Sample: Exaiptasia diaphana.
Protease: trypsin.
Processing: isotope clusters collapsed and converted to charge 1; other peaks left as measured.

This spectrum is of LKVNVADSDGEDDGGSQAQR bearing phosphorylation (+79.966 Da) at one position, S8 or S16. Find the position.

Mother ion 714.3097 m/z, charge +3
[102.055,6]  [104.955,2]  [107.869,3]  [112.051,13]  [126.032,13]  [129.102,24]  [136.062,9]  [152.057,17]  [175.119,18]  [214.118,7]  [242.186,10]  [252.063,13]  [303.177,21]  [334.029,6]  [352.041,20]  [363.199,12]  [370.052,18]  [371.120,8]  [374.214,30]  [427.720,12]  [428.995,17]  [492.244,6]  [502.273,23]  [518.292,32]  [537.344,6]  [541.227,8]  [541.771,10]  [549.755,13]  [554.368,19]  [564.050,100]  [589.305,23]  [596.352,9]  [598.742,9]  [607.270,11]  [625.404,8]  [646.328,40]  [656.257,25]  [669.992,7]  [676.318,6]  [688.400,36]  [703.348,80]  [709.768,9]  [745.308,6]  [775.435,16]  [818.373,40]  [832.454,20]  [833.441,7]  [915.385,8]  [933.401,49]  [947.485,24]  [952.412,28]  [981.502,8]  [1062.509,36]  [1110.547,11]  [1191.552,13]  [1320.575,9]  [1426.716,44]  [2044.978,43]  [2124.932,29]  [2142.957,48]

Judged by y7 at 703.348, y8 at 818.373 and y9 at 933.401, the fit is to S8 and not to S16. Site = S8; peptide = LKVNVADS[Phospho]DGEDDGGSQAQR.

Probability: 99%
Peak annotations: y1 = 175.119; y2 = 303.177; y3 = 374.214; y4 = 502.273; y5 = 589.305; y6 = 646.328; y7 = 703.348; y8 = 818.373; y9 = 933.401; b2 = 242.186; b5 = 554.368; b6 = 625.404; y9-H2O = 915.385; y14-H3PO4^2+ = 709.768; b5-NH3 = 537.344; b10-H3PO4 = 981.502; b11-H3PO4 = 1110.547; imm(E) = 102.055